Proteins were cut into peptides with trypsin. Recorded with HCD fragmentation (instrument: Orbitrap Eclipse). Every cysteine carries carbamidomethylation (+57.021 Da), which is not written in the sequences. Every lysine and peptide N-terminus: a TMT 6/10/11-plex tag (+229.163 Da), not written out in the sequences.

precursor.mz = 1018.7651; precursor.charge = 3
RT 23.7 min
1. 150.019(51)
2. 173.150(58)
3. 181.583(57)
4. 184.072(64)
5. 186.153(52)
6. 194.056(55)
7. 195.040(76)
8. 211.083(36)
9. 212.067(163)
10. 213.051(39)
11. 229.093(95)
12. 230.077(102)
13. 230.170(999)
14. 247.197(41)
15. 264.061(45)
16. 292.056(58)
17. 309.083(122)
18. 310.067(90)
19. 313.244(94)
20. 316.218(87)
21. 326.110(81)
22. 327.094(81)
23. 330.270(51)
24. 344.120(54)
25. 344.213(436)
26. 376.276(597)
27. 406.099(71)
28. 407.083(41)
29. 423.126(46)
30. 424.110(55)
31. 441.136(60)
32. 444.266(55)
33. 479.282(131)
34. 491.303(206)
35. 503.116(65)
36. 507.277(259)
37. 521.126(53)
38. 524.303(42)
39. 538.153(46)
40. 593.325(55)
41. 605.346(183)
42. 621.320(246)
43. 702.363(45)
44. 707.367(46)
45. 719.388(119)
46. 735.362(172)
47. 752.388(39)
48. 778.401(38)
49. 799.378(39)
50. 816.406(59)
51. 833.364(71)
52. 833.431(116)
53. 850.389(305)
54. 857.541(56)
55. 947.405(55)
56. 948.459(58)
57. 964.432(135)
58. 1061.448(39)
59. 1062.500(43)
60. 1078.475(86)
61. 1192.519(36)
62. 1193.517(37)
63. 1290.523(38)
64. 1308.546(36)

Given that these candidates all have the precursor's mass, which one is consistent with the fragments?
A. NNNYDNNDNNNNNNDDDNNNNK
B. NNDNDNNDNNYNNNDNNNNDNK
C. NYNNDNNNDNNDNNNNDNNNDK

C: NYNNDNNNDNNDNNNNDNNNDK.

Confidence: near certain, 99%
Interpreted peaks:
y1: 376.28
y2: 491.30
y3: 605.35
y4: 719.39
y5: 833.43
y6: 948.46
y7: 1062.50
b1: 344.21
b2: 507.28
b3: 621.32
b4: 735.36
b5: 850.39
b6: 964.43
b7: 1078.48
b8: 1192.52
y4-NH3: 702.36
y5-NH3: 816.41
b5-NH3: 833.36
b6-NH3: 947.41
b7-NH3: 1061.45
b9-NH3: 1290.52
a1: 316.22
a2: 479.28
a3: 593.33
a4: 707.37
internal-NN: 229.09
internal-ND: 230.08
internal-NND: 344.12
cleaved tag: 230.17
b8 13C: 1193.52